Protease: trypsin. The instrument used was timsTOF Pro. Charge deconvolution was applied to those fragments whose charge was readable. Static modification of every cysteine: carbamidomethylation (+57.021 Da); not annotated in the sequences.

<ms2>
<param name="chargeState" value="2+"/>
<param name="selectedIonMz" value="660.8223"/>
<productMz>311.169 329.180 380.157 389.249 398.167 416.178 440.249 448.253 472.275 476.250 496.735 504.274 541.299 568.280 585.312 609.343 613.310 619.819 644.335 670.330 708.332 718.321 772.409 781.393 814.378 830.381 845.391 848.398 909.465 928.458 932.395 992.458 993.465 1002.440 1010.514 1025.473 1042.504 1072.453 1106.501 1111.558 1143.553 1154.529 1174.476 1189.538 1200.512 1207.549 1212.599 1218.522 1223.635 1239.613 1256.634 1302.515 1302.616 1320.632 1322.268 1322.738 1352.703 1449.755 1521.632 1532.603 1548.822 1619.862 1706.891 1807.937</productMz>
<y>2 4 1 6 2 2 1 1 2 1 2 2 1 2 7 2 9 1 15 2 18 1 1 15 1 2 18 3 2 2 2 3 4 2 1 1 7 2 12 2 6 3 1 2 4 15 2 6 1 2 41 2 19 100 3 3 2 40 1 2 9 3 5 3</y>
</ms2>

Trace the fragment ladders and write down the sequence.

For the precursor at m/z 660.8223 in charge state 2+, the neutral mass is 1319.630 Da.

y fragments, read from the C-terminus, starting with one water and one proton (19.018):
y 389.249: +370.231 = a stretch that the mass alone does not identify
y 504.274: +115.025 = D
y 708.332: +204.058 = a mass that would fit G + M(+15.99)
y 845.391: +137.059 = H
y 992.458: +147.067 = F
y 1106.501: +114.043 = N
y 1207.549: +101.048 = T
From the end of the y ladder to the whole peptide (MH+): 113.09 = L/I

In the b series, reading runs from the N-terminus and begins at a proton (1.007):
b 329.180: +328.173 = a stretch that the mass alone does not identify
b 476.250: +147.070 = F
b 613.310: +137.060 = H
b 670.330: +57.020 = G
b 932.395: +262.065 = a mass that would fit D + M(+15.99), or M + M
Taking water and the last b ion from MH+ leaves 370.23 = a stretch that the mass alone does not identify

Across the two ladders, b 670.330 to the complement of y 504.274: 147.04 = M(+15.99)

Putting the steps together: LTNFHGM(ox)D[gap 370.231]. This is not a full sequence. L is written for L/I.

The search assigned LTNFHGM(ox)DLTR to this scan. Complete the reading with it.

LTR weighs 370.233, for the gap of 370.231.
Whole peptide: calculated 1319.629 Da, measured 1319.630.

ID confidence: firm
Fragment assignments:
m/z 389.249: y3+
m/z 504.274: y4+
m/z 708.332: y6+
m/z 845.391: y7+
m/z 992.458: y8+
m/z 496.735: y8++
m/z 1106.501: y9+
m/z 1207.549: y10+
m/z 329.180: b3+
m/z 476.250: b4+
m/z 613.310: b5+
m/z 670.330: b6+
m/z 932.395: b8+
m/z 644.335: y6-CH4SO+
m/z 781.393: y7-CH4SO+
m/z 928.458: y8-CH4SO+
m/z 1042.504: y9-CH4SO+
m/z 1143.553: y10-CH4SO+
m/z 1189.538: y10-H2O+
m/z 311.169: b3-H2O+
m/z 448.253: a4+
m/z 585.312: a5+
m/z 1320.632: prec+
m/z 993.465: y8+ isotope